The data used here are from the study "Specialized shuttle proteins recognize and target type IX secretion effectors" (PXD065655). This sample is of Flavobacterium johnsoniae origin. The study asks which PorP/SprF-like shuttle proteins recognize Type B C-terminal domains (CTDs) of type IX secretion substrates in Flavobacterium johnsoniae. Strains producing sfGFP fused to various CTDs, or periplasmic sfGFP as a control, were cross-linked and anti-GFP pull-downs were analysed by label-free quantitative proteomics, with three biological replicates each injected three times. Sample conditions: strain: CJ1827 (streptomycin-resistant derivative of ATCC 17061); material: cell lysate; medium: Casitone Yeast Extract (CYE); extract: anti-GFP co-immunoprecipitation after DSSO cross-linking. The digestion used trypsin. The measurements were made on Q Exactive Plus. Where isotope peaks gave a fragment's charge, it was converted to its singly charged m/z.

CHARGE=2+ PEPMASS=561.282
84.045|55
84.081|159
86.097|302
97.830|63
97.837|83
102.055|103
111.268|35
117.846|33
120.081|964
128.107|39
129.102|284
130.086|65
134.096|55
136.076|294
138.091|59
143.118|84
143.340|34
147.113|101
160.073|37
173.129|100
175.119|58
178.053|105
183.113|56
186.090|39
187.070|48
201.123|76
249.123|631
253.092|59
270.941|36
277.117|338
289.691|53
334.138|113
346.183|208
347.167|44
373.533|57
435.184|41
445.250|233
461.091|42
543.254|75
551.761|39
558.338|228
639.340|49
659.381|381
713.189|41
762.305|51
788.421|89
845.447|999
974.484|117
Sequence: FT(+27.99)GEGTVQVR
Est. probability: 0.75
Also possible: (+27.99)-FTGEGTVQVR, 0.15
The fragments leave the site open.
Neutral mass: 1120.549 Da
Peak labels for the leading candidate: 84.045: imm E-H2O | 102.055: imm E | 120.081: imm F | 173.129: TV-CO internal | 175.119: y1 | 183.113: TV-H2O internal | 187.070: T(+27.99)G internal | 201.123: TV internal | 249.123: a2 | 277.117: b2 | 334.138: b3 | 659.381: y6 | 788.421: y7 | 845.447: y8 | 974.484: y9